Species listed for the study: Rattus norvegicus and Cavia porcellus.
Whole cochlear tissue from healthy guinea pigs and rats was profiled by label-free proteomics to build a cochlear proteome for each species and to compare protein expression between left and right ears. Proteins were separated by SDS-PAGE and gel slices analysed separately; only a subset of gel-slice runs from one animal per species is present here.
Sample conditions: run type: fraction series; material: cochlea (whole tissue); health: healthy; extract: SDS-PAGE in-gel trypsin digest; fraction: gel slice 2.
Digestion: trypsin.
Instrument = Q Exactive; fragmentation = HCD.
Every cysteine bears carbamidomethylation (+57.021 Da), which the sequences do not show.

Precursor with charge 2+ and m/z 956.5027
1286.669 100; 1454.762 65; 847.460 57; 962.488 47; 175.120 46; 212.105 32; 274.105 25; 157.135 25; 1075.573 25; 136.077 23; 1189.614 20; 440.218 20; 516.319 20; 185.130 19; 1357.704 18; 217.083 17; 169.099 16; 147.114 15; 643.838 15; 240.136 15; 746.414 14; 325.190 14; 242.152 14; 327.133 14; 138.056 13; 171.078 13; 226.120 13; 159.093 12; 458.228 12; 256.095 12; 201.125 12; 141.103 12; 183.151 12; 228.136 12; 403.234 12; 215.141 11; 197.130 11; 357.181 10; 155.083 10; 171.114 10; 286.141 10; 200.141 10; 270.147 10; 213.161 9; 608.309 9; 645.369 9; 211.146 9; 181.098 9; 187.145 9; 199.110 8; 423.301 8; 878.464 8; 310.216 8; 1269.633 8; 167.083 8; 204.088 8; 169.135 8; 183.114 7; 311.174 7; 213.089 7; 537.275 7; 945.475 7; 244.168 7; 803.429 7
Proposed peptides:
1. ALGDTPAPNIDTTELVER | firm, 99%
Share of listed intensity explained: 73%
Measured neutral mass: 1910.991 Da
Residues whose order the peaks leave open: A1-L2, V16-E17
Ions assigned:
141.10: int. PA-CO
157.14: a2
169.10: int. PA
171.11: int. LG
175.12: y1
181.10: int. TP-H2O
185.13: b2
199.11: int. TP
200.14: int. NI-CO
212.11: int. PN
213.16: int. LV
217.08: int. DT
228.14: int. NI
242.15: b3
256.10: int. GDT-H2O
270.15: int. TPA
274.11: int. GDT
286.14: int. LGD
325.19: int. PNI
357.18: b4
403.23: y3
440.22: b5-H2O
458.23: b5
516.32: y4
537.28: b6-H2O
608.31: b7-H2O
643.84: y11++
645.37: y5
746.41: y6
847.46: y7
962.49: y8
1075.57: y9
1189.61: y10
1269.63: y11-NH3
1286.67: y11
1357.70: y12
1454.76: y13